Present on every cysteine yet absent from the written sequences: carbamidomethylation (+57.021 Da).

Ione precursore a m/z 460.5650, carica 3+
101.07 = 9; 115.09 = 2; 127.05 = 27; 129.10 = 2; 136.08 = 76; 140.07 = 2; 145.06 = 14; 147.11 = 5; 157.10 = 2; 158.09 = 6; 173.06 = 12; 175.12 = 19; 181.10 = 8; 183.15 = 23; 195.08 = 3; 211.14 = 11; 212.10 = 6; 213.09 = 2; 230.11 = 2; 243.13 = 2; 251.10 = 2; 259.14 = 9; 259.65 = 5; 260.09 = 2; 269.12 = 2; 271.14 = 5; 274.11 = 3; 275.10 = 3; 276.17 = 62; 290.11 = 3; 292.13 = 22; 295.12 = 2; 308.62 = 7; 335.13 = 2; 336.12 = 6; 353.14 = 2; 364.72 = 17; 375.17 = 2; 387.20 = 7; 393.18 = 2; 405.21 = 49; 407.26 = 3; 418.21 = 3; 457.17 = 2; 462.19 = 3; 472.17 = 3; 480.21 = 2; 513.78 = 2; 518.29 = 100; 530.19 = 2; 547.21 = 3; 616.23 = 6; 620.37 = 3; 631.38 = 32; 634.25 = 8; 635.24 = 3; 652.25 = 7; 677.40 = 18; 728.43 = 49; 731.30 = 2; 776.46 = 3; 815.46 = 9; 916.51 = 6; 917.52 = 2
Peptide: GDYQTSPLLETR (confidence 99%)
Modified residues: none
Elemental formula: C59H94N16O22
Monoisotopic mass: 1378.6729 Da
Precursor mass error: +0.2 ppm
Bond coverage: 10 of 11
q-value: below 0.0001
Measured neutral mass: 1378.673 Da
Peak identities: 175.12 = y1 | 276.17 = y2 | 405.21 = y3 | 518.29 = y4 | 259.65 = y4++ | 631.38 = y5 | 728.43 = y6 | 364.72 = y6++ | 815.46 = y7 | 916.51 = y8 | 173.06 = b2 | 336.12 = b3 | 652.25 = b6 | 158.09 = y1-NH3 | 259.14 = y2-NH3 | 387.20 = y3-H2O | 513.78 = y9-H2O++ | 547.21 = b5-H2O | 634.25 = b6-H2O | 731.30 = b7-H2O | 145.06 = a2 | 183.15 = int. PL-CO | 211.14 = int. PL | 212.10 = int. QT-H2O | 230.11 = int. QT | 243.13 = int. LE | 292.13 = int. YQ | 375.17 = int. YQT-H2O | 393.18 = int. YQT | 480.21 = int. YQTS | 101.07 = imm. Q | 136.08 = imm. Y
Another precursor seems to contribute: SGVGNVFIK, 2+, precursor 460.76. Ions: 147.11 = y1 | 407.26 = y3 | 620.37 = y5 | 677.40 = y6 | 776.46 = y7

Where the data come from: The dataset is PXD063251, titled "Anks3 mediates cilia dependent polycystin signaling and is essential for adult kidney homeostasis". The sample originates from Mus musculus. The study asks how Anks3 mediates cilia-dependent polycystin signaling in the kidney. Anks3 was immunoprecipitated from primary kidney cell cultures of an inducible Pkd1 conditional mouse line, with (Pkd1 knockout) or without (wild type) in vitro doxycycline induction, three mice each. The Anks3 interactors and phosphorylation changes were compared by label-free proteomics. The sample: strain: Pkd1 flox/flox; Pax8rtTA; TetOCre; material: primary kidney cell culture; extract: anti-Anks3 immunoprecipitate, 75 kDa gel band. The protease here was trypsin. Which instrument? Q Exactive Plus.